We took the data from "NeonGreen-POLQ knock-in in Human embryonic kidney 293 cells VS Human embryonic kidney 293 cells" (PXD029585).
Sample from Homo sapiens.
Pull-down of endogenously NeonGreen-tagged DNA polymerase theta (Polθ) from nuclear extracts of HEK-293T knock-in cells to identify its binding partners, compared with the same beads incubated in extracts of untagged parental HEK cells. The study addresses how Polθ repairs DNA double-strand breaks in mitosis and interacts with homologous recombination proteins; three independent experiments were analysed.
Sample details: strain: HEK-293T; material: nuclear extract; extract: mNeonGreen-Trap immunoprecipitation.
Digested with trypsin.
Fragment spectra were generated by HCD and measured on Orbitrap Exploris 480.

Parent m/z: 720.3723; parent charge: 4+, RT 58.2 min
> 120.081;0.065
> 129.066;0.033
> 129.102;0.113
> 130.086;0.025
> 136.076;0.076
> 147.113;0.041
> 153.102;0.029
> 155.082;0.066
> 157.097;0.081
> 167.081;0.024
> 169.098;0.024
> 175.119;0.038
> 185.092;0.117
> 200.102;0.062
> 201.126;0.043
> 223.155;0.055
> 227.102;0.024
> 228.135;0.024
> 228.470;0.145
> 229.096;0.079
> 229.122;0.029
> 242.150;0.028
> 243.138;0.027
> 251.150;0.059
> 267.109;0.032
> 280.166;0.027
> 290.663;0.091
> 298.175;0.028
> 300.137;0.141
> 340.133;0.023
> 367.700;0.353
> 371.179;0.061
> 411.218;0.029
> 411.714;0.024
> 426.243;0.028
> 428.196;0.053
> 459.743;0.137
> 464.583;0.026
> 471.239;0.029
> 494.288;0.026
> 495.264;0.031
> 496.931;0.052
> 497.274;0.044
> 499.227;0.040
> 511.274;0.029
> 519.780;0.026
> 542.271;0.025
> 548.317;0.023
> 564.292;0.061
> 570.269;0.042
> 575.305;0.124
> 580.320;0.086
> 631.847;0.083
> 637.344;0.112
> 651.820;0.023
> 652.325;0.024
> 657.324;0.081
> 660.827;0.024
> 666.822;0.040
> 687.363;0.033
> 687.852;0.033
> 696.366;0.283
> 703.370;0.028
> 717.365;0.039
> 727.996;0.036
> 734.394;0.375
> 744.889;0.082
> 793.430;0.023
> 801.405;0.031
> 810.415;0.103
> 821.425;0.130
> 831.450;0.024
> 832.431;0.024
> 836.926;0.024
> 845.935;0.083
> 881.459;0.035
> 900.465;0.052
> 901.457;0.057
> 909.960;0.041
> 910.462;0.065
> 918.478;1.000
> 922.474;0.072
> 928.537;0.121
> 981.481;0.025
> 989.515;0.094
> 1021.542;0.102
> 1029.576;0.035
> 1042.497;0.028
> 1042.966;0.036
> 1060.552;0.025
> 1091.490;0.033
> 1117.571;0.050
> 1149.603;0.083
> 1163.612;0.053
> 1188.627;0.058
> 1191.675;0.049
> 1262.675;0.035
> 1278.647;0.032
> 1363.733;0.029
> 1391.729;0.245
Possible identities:
- LDGSQRPPAVQLEPMAAGAAPSPGPGPGPR [99%]
PTMs: none | Calculated mass: 2877.4556 Da | Mass error: +1.6 ppm | Explained intensity: 72% | Bond coverage: 19 of 29 | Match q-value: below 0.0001 | From protein: PWWP domain-containing DNA repair factor 3A (PWWP3A, Q2TAK8) | Organism: Homo sapiens | Stretches of unproven order: L1-R6, P7-A9, P25-G26, P27-P29
Fragment assignments: y10 = 918.478, y8 = 734.394, y8^2+ = 367.700, b13^2+ = 696.366, b13 = 1391.729, int. PMA = 300.137, y10^2+ = 459.743, y9 = 821.425, b11^2+ = 575.305, int. PS = 185.092, y7 = 637.344, b15^2+ = 810.415, b10 = 1021.542, y11 = 989.515, y6^2+ = 290.663, y6 = 580.320, b12^2+ = 631.847, b16^2+ = 845.935, b11 = 1149.603, b14^2+ = 744.889, int. PS-28 = 157.097, b6 = 657.324, b9 = 922.474, int. PG = 155.082, b18^2+ iso1 = 910.462, int. AAG = 200.102, y10-17 = 901.457, int. PMAAG = 428.196, y10-18 = 900.465, y13 = 1117.571, a2 = 201.126, b18^2+ = 909.960, y8-17 = 717.365, y1 = 175.119, b12 = 1262.675, b17^2+ = 881.459, int. AG = 129.066, b13-18^2+ = 687.363, b13-17^2+ = 687.852, y11^2+ = 495.264, b15-18^2+ = 801.405, y9^2+ = 411.218, b10^2+ = 511.274, a13 = 1363.733, int. QL = 242.150, y4 = 426.243, y12 = 1060.552, int. VQ = 228.135, int. EP = 227.102, b16-18^2+ = 836.926, int. PS-18 = 167.081, int. PA = 169.098